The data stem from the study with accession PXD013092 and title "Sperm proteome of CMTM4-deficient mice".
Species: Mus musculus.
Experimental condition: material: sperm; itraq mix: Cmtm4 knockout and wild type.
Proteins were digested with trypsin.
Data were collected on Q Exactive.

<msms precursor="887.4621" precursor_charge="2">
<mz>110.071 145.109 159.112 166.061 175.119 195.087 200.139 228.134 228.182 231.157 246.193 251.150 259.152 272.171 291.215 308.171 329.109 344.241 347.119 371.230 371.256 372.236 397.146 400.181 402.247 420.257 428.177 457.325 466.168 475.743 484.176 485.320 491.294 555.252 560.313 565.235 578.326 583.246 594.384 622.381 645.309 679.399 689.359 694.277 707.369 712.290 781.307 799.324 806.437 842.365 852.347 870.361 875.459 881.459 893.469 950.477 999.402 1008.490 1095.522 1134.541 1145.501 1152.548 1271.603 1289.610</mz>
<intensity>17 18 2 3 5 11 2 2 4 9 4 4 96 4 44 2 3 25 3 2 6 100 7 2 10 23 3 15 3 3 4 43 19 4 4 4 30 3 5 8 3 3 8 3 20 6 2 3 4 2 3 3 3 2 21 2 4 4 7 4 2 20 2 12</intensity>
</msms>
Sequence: [+144.1021]-NIIHGSDSVESAEK[+144.1021], probability 0.99
Calculated monoisotopic mass: 1772.9148 Da
Mass error: -2.9 ppm
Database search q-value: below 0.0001
Observed mass: 1772.910 Da
Order not fixed by the main ion series: none
Peak identities: 110.07: imm H | 145.11: whole tag | 195.09: internal HG | 231.16: a1+ | 251.15: internal IH | 259.15: b1+ | 291.22: y1+ | 308.17: internal IHG | 344.24: a2+ | 347.12: internal GSDS | 372.24: b2+ | 397.15: internal HGSD | 402.25: y2-H2O+ | 420.26: y2+ | 457.33: a3+ | 475.74: b8-H2O++ | 485.32: b3+ | 491.29: y3+ | 560.31: y4-H2O+ | 578.33: y4+ | 594.38: a4+ | 622.38: b4+ | 645.31: y11++ | 679.40: b5+ | 689.36: y5-H2O+ | 707.37: y5+ | 806.44: y6+ | 875.46: y7-H2O+ | 881.46: b7+ | 893.47: y7+ | 950.48: b8-H2O+ | 1008.49: y8+ | 1095.52: y9+ | 1134.54: y10-H2O+ | 1152.55: y10+ | 1271.60: y11-H2O+ | 1289.61: y11+